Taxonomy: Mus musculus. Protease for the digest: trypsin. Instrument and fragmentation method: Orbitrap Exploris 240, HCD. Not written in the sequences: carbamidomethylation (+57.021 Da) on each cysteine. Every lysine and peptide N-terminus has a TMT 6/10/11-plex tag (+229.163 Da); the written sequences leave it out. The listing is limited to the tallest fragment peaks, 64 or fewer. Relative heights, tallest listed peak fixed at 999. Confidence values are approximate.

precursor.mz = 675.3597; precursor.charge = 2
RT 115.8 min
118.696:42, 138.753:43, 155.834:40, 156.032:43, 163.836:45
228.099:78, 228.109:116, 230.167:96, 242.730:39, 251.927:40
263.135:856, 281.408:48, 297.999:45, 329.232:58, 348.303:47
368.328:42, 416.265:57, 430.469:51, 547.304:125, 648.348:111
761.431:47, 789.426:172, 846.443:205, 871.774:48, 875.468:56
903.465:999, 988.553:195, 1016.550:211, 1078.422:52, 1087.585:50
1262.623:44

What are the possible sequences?
VSMELGGLAPF
Estimated probability: 99%

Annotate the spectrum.
230.167 → tag ion
263.135 → y2
329.232 → b1
416.265 → b2
547.304 → b3
761.431 → a5
789.426 → b5
846.443 → b6
875.468 → a7
903.465 → b7
988.553 → a8
1016.550 → b8
1087.585 → b9

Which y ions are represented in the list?
y2.